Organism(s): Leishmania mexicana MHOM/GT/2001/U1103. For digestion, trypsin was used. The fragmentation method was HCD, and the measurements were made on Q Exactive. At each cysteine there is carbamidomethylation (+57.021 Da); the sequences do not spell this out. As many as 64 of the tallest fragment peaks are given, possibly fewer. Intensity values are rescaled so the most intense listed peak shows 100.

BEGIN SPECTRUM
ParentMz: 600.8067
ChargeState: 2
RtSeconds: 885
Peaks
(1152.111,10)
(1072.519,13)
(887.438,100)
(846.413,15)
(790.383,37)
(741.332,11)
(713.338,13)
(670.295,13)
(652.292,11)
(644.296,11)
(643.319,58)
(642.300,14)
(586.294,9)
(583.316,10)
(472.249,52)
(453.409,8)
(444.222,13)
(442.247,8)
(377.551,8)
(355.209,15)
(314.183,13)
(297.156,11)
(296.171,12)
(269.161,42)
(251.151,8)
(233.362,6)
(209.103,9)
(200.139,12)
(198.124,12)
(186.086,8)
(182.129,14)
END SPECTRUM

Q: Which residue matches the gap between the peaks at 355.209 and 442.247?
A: Observed 87.038, residue mass 87.032, matched to serine (S).

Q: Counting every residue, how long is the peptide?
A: Residues: 12.

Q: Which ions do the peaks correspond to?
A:
* 182.13 = b2-H2O
* 186.09 = AN internal
* 200.14 = b2
* 209.10 = HA internal
* 296.17 = b3-H2O
* 297.16 = b3-NH3
* 314.18 = b3
* 355.21 = y3
* 442.25 = y4
* 444.22 = y9^2
* 586.29 = y6
* 643.32 = y7
* 790.38 = y8
* 846.41 = b9
* 887.44 = y9
* 1072.52 = y11

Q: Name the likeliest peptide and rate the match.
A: KANPFGGSSHAK, probability 90%

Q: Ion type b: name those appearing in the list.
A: b2, b3 and b9.

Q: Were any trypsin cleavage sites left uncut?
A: Number missed: 1, directly after K1.